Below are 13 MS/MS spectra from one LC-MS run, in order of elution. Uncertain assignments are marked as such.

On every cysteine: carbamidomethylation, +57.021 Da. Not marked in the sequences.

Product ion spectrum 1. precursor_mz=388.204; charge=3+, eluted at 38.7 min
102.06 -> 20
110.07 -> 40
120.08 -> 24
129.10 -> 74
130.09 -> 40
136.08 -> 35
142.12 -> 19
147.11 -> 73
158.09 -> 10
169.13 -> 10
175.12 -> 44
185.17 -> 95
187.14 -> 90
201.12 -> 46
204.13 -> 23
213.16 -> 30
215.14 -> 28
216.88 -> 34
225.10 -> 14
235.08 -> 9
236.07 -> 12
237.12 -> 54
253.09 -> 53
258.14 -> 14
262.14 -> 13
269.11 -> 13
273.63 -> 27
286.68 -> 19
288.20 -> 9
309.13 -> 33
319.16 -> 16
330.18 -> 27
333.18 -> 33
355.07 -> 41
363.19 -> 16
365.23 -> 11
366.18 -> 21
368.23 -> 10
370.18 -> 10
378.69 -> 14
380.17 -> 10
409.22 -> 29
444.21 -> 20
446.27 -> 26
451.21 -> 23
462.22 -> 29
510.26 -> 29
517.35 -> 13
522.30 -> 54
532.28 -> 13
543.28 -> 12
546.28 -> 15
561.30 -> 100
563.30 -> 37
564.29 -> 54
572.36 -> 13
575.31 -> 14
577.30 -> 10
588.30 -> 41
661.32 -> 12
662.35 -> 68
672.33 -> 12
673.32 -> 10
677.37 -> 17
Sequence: KGLSSDLEGEK
Certainty: highly likely, 90%
Modifications: none
Chemical formula: C48H83N13O20
Cleavages seen: 4 of 10
Protein's organism: Homo sapiens
Residues the ladder does not order: K1-D6, G9-E10
Interpreted peaks: 102.06 [imm E]; 129.10 [y1-H2O]; 130.09 [y1-NH3]; 147.11 [y1]; 258.14 [y2-H2O]; 333.18 [y3]; 368.23 [b4-H2O]; 444.21 [y4-H2O]; 462.22 [y4]; 575.31 [y5]; 588.30 [b6]

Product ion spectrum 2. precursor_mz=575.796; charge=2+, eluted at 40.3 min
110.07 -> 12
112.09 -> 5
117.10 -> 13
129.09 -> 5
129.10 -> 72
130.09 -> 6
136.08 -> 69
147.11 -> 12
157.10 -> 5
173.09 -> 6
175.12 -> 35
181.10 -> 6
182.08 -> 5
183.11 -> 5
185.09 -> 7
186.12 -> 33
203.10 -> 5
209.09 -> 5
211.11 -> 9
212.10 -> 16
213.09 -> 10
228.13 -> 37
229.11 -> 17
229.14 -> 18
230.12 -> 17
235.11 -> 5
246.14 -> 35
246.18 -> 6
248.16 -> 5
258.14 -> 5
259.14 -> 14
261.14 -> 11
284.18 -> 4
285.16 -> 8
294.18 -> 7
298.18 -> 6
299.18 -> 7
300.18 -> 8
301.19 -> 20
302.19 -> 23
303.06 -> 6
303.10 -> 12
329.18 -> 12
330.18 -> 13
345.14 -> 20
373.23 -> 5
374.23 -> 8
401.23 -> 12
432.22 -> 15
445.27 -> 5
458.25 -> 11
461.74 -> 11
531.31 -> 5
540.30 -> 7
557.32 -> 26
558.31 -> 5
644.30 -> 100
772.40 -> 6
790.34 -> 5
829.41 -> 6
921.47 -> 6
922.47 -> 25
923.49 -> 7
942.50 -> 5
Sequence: (-17.03)-QPLGKPDQER
Certainty: almost certain, 99%
Modifications: cyclisation to pyroglutamate on the N-terminus
Chemical formula: C49H79N15O17
Cleavages seen: 6 of 9
Protein's organism: Homo sapiens
Residues the ladder does not order: Q1-P2, P6-D7, Q8-E9
Interpreted peaks: 112.09 [imm R-NH3]; 175.12 [y1]; 181.10 [a2]; 209.09 [b2]; 294.18 [a3]; 432.22 [y3]; 644.30 [y5]; 772.40 [y6]; 829.41 [y7]; 942.50 [y8]

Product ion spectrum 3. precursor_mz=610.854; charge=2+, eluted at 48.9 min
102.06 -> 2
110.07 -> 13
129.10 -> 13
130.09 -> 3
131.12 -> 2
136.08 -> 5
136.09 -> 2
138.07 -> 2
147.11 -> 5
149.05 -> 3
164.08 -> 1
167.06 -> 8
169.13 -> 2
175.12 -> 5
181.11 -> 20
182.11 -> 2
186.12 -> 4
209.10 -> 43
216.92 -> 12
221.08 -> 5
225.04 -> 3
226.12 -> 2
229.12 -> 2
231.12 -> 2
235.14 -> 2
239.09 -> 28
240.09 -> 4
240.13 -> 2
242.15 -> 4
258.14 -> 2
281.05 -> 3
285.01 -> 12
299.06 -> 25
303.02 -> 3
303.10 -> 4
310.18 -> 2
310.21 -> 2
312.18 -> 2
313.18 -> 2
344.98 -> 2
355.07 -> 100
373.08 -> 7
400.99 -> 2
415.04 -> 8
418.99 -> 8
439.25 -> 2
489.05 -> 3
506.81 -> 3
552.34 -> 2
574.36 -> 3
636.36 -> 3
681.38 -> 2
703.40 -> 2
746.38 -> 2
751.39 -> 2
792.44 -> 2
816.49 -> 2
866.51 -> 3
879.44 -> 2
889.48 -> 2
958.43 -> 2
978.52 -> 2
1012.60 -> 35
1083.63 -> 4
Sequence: HAPVLELEGKK
Certainty: almost certain, 99%
Modifications: none
Chemical formula: C55H93N15O16
Cleavages seen: 7 of 10
Protein's organism: Homo sapiens
Residues the ladder does not order: P3-V4, L7-E8, G9-K10
Interpreted peaks: 102.06 [imm E]; 110.07 [imm H]; 129.10 [y1-H2O]; 130.09 [y1-NH3]; 147.11 [y1]; 181.11 [a2]; 209.10 [b2]; 310.21 [int PVL]; 439.25 [int PVLE]; 506.81 [y9++]; 552.34 [int PVLEL]; 574.36 [y5]; 681.38 [int PVLELE]; 703.40 [y6]; 816.49 [y7]; 889.48 [b8]; 1012.60 [y9]; 1083.63 [y10]

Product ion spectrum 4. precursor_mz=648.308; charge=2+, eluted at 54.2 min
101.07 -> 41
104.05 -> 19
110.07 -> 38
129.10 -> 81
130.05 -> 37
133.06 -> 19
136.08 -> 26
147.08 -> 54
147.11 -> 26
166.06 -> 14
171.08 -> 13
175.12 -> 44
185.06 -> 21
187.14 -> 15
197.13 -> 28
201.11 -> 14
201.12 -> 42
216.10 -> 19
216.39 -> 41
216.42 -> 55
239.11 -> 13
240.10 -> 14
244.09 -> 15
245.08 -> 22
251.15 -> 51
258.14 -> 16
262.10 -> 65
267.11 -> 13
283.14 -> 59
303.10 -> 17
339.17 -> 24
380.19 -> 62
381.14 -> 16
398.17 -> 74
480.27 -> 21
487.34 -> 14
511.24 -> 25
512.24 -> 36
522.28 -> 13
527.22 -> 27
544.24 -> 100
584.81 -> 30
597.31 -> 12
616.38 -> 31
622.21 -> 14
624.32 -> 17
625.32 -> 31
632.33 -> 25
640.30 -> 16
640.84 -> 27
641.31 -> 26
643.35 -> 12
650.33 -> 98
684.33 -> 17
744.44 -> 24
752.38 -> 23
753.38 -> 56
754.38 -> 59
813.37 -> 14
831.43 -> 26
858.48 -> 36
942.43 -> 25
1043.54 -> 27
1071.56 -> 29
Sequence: IHEMLQPGQDQ
Certainty: almost certain, 99%
Modifications: none
Chemical formula: C54H86N16O19S
Cleavages seen: 7 of 10
Protein's organism: Homo sapiens
Residues the ladder does not order: I1-H2, P7-Q9
Interpreted peaks: 101.07 [imm Q]; 104.05 [imm M]; 110.07 [imm H]; 130.05 [y1-NH3]; 147.08 [y1]; 244.09 [y2-H2O]; 245.08 [y2-NH3]; 251.15 [b2]; 262.10 [y2]; 283.14 [int QPG]; 380.19 [b3]; 398.17 [int PGQD]; 511.24 [b4]; 544.24 [y5]; 624.32 [b5]; 752.38 [b6]; 831.43 [b7-H2O]

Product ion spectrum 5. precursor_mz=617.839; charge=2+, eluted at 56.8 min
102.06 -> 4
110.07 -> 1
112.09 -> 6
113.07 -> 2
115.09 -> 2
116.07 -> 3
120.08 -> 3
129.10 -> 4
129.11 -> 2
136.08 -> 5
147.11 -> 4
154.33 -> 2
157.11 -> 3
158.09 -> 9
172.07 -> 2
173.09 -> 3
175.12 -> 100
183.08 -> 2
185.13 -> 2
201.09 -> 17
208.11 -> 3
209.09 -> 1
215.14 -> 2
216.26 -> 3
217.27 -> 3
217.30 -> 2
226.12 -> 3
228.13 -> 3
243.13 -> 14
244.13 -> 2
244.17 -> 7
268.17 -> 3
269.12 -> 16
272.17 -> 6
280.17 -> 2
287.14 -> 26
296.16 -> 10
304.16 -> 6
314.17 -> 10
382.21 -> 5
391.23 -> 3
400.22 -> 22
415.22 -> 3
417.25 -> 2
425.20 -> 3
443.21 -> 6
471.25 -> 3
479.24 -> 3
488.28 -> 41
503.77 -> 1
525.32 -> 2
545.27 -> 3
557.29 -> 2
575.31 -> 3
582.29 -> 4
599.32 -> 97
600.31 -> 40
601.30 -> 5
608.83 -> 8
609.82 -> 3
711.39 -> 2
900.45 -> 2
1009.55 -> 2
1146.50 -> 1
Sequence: QPVAQWHQLK
Certainty: highly likely, 90%
Modifications: none
Chemical formula: C57H87N17O14
Cleavages seen: 4 of 9
Protein's organism: Homo sapiens
Residues the ladder does not order: Q1-P2, V3-Q5, H7-L9
Interpreted peaks: 110.07 [imm H]; 129.10 [y1-H2O]; 147.11 [y1]; 208.11 [b2-H2O]; 209.09 [b2-NH3]; 226.12 [b2]; 479.24 [b8-H2O++]; 525.32 [y4]; 608.83 [prec-H2O++]; 711.39 [y5]; 1009.55 [y8]

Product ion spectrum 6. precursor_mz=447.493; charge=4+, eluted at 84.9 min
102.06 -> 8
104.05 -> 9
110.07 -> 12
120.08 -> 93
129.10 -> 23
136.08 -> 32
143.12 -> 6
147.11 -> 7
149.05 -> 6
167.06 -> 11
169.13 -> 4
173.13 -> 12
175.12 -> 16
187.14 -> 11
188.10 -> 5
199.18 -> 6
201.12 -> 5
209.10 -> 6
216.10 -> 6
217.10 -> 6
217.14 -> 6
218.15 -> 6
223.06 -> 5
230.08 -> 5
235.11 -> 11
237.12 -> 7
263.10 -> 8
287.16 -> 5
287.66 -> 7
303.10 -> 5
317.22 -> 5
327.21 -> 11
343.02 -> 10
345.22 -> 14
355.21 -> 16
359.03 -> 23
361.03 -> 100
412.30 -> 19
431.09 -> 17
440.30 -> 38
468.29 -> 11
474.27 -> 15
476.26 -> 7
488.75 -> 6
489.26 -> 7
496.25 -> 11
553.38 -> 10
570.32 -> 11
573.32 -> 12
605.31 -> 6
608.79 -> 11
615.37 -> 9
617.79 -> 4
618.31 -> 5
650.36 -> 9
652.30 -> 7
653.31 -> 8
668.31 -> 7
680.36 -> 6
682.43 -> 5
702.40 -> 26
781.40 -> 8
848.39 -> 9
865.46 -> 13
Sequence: RLGLLEEKDQMEAVR
Certainty: almost certain, 99%
Modifications: none
Chemical formula: C75H131N23O25S
Cleavages seen: 10 of 14
Protein's organism: Homo sapiens
Residues the ladder does not order: R1-G3, D9-Q10, A13-V14
Interpreted peaks: 102.06 [imm E]; 104.05 [imm M]; 175.12 [y1]; 327.21 [b3]; 345.22 [y3]; 412.30 [a4]; 440.30 [b4]; 474.27 [y4]; 488.75 [y8++]; 553.38 [b5]; 605.31 [y5]; 608.79 [y10-H2O++]; 617.79 [y10++]; 682.43 [b6]; 848.39 [y7]
Apparently also in the isolation window: FDNTYSFIHAK (3+), giving 147.11 [y1]; 218.15 [y2]; 263.10 [b2]; 355.21 [y3]; 468.29 [y4]; 615.37 [y5]; 702.40 [y6]; 865.46 [y7]

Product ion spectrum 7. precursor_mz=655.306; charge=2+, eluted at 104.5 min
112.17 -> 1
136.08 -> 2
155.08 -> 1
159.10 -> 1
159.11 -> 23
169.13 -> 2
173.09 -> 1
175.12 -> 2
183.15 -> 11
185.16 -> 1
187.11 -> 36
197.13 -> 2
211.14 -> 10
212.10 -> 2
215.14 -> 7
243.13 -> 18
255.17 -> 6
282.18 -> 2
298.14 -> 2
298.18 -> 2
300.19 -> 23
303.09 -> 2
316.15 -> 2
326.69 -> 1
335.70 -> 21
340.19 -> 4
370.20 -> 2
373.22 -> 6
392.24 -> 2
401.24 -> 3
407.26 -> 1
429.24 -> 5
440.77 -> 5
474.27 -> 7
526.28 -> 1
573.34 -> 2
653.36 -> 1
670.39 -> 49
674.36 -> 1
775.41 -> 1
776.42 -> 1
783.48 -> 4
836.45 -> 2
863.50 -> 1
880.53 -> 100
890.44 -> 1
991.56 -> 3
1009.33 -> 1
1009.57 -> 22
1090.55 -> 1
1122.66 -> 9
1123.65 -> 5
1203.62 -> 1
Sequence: GMGPMSEAVQFR
Certainty: about even, 60%
Interpreted peaks: 175.12 [y1]
Apparently also in the isolation window: SVIEPLPVTPTR (2+), giving 187.11 [b2]; 300.19 [b3]; 373.22 [y3]; 429.24 [b4]; 474.27 [y4]; 526.28 [b5]; 573.34 [y5]; 670.39 [y6]; 783.48 [y7]; 880.53 [y8]; 1009.57 [y9]; 1122.66 [y10]

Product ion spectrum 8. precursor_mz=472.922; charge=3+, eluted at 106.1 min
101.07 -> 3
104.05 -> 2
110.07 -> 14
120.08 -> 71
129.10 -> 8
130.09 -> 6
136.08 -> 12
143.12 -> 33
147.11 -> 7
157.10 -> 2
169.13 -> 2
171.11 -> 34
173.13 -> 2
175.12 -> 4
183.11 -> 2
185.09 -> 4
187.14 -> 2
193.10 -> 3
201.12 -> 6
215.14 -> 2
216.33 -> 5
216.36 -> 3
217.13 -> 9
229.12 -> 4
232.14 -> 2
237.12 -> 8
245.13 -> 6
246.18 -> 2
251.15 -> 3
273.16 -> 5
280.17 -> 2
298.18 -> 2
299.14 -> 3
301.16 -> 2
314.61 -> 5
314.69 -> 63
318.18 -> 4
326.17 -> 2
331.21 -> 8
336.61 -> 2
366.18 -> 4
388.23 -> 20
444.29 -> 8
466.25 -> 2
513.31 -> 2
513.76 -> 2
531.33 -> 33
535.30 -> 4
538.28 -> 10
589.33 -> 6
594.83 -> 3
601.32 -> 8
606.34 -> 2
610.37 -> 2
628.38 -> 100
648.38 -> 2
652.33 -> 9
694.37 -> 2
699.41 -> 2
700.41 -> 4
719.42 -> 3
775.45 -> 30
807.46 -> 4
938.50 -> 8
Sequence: IDLHMIRPYMK
Certainty: highly likely, 90%
Modifications: none
Chemical formula: C64H105N17O15S2
Cleavages seen: 7 of 10
Protein's organism: Homo sapiens
Residues the ladder does not order: R7-M10
Interpreted peaks: 104.05 [imm M]; 110.07 [imm H]; 129.10 [y1-H2O]; 130.09 [y1-NH3]; 136.08 [imm Y]; 147.11 [y1]; 201.12 [a2]; 229.12 [b2]; 538.28 [y8++]; 594.83 [y9++]; 652.33 [y10++]; 694.37 [y5]; 807.46 [y6]; 938.50 [y7]

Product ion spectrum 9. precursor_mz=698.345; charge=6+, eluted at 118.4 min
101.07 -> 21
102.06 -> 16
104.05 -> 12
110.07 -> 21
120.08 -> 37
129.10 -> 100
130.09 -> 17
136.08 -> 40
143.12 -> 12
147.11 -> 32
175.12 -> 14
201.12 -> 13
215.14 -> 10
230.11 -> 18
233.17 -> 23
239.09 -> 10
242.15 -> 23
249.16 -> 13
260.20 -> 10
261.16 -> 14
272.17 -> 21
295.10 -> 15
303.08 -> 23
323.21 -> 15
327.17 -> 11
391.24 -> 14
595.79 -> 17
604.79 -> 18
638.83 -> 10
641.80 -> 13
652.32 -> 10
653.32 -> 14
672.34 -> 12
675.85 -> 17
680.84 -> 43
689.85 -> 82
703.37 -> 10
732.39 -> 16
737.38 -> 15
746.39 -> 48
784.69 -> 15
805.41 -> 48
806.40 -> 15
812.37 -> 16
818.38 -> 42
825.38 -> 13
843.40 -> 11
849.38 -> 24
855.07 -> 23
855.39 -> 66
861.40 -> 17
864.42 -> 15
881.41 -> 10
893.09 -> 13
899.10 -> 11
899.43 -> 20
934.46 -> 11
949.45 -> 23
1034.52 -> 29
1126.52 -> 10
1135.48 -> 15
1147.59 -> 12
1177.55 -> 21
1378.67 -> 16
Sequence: ESKPPKPADEEIGIIQTSTEHTFSEQKDQEPTTDMLK
Certainty: highly likely, 90%
Modifications: none
Chemical formula: C179H286N46O67S
Cleavages seen: 14 of 36
Protein's organism: Homo sapiens
Residues the ladder does not order: E1-E11, I12-G13, I15-Q16, S18-H21, T22-F23, S24-Q26, D28-Q29, P31-D34
Interpreted peaks: 101.07 [imm Q]; 102.06 [a1]; 104.05 [imm M]; 110.07 [imm H]; 120.08 [imm F]; 129.10 [y1-H2O]; 130.09 [y1-NH3]; 147.11 [y1]; 230.11 [int QT]; 242.15 [int IQ]; 260.20 [y2]; 323.21 [int KPP]; 327.17 [b3-H2O]; 391.24 [y3]; 595.79 [b11-H2O++]; 604.79 [b11++]; 652.32 [b12-H2O++]; 653.32 [y11++]; 680.84 [b13-H2O++]; 689.85 [b13++]; 737.38 [b14-H2O++]; 746.39 [b14++]; 784.69 [y20+++]; 805.41 [y7]; 818.38 [y21+++]; 825.38 [y14++]; 934.46 [y8]; 949.45 [y16++]; 1177.55 [y10]; 1378.67 [b13]

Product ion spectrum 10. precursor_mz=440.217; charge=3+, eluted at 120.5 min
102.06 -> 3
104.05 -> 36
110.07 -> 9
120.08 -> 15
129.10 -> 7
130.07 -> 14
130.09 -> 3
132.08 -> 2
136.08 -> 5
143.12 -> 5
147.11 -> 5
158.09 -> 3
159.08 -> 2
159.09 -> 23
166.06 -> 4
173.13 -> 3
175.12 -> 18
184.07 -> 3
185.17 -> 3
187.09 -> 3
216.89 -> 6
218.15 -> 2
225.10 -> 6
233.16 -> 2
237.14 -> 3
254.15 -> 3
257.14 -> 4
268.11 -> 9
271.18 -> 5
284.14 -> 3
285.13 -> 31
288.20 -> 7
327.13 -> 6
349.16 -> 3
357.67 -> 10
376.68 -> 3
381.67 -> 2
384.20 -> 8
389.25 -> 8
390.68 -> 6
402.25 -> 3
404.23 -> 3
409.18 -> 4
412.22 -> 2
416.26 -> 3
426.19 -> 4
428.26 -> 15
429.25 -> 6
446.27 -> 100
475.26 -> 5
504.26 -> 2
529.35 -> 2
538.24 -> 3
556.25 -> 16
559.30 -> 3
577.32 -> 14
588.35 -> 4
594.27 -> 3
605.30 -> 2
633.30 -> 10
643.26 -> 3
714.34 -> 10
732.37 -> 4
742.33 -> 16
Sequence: FHVGDWMGTIR
Certainty: almost certain, 99%
Modifications: none
Chemical formula: C60H87N17O15S
Cleavages seen: 8 of 10
Protein's organism: Homo sapiens
Residues the ladder does not order: F1-H2, G4-D5
Interpreted peaks: 104.05 [imm M]; 110.07 [imm H]; 120.08 [imm F]; 158.09 [y1-NH3]; 159.08 [int GT]; 159.09 [imm W]; 175.12 [y1]; 237.14 [int HV]; 257.14 [a2]; 271.18 [y2-NH3]; 285.13 [b2]; 288.20 [y2]; 384.20 [b3]; 389.25 [y3]; 409.18 [int HVGD]; 428.26 [y4-H2O]; 429.25 [y4-NH3]; 446.27 [y4]; 538.24 [b5-H2O]; 556.25 [b5]; 559.30 [y5-H2O]; 577.32 [y5]; 714.34 [a6]; 742.33 [b6]

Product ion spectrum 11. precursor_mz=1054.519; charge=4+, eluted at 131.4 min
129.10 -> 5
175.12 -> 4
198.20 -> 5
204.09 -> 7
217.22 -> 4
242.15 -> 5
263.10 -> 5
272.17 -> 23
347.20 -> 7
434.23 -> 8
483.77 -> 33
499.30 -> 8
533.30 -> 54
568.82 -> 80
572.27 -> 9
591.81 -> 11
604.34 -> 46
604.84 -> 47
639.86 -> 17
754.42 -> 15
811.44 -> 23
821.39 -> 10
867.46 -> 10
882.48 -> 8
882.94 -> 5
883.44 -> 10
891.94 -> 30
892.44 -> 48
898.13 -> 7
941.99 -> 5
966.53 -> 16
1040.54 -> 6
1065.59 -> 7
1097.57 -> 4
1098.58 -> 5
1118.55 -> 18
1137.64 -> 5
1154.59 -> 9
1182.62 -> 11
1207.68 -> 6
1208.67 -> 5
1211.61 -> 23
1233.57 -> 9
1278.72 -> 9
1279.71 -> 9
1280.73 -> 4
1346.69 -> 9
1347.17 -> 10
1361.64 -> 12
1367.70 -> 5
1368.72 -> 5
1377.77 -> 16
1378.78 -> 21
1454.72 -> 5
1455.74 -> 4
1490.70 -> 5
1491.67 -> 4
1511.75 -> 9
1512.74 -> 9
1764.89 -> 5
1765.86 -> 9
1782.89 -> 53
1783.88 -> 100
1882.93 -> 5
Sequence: NPGSTNHIPFLEESPCGSQISSEHSVIKPPLGDSPGSLSR
Certainty: about even, 60%
Interpreted peaks: 175.12 [y1]; 591.81 [y12++]; 821.39 [b8]; 898.13 [y26+++]; 1182.62 [y12]; 1346.69 [y26++]; 1454.72 [y28++]

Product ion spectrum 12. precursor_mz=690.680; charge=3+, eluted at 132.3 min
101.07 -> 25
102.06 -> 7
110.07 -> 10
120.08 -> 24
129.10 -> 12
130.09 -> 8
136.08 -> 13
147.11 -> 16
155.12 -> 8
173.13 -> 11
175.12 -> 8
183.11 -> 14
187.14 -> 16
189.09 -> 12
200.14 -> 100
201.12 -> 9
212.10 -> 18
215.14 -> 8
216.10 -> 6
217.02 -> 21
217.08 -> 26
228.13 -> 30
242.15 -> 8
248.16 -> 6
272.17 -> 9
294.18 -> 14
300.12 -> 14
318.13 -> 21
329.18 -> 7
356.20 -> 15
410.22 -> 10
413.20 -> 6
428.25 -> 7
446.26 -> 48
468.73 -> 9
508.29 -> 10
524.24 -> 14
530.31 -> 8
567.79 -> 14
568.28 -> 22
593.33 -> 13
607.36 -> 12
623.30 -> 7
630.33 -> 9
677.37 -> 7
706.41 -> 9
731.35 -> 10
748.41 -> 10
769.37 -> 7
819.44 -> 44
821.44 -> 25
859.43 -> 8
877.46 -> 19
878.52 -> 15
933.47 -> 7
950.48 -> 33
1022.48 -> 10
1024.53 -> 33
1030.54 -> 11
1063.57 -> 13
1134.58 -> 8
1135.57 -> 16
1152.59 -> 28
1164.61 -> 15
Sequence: QPSLDVEVGDPNPDVVSFR
Certainty: highly likely, 90%
Modifications: none
Chemical formula: C90H140N24O32
Cleavages seen: 7 of 18
Protein's organism: Homo sapiens
Residues the ladder does not order: Q1-E7, V8-D10, P13-D14, V16-F18
Interpreted peaks: 101.07 [a1]; 102.06 [imm E]; 120.08 [imm F]; 175.12 [y1]; 410.22 [y7++]; 508.29 [y4]; 524.24 [b5-NH3]; 607.36 [y5]; 623.30 [b6-NH3]; 769.37 [b7]; 819.44 [y7]; 933.47 [y8]; 1022.48 [b10-H2O]; 1030.54 [y9]

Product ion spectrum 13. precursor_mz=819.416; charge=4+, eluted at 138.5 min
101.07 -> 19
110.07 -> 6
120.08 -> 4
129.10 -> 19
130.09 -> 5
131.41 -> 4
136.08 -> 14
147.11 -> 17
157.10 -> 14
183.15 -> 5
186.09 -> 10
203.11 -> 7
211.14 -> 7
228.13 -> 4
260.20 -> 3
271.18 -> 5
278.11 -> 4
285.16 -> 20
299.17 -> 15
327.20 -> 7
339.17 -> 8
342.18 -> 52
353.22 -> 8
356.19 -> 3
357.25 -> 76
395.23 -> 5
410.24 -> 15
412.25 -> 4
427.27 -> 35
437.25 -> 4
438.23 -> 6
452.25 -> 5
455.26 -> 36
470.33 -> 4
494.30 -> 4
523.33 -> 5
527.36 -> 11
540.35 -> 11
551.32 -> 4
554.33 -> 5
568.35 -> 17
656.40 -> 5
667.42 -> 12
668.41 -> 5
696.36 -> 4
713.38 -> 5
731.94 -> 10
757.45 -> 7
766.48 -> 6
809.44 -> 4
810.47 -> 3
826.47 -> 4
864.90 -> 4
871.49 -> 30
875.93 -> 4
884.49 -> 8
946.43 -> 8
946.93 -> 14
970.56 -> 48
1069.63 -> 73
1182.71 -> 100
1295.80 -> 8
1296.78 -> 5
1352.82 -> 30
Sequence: RGEIEELQQCLLHSGPPPPDHPDAAEILR
Certainty: about even, 55%
Interpreted peaks: 101.07 [imm Q]; 110.07 [imm H]; 271.18 [y2-NH3]; 875.93 [b15++]; 884.49 [y8]
Apparently also in the isolation window: GVQGIIVVNTEGIPIK (2+), giving 147.11 [y1]; 157.10 [b2]; 260.20 [y2]; 285.16 [b3]; 342.18 [b4]; 357.25 [y3]; 455.26 [b5]; 470.33 [y4]; 527.36 [y5]; 568.35 [b6]; 656.40 [y6]; 667.42 [b7]; 757.45 [y7]; 766.48 [b8]; 871.49 [y8]; 970.56 [y9]; 1069.63 [y10]; 1182.71 [y11]; 1295.80 [y12]; 1352.82 [y13]

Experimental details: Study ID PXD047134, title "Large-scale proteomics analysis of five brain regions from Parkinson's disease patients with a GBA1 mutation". In terms of species, the sample is from Homo sapiens. The sample: material: brain tissue; clinical group: idiopathic Parkinson's disease. Proteins were digested with trypsin. Acquired on Q Exactive HF with HCD.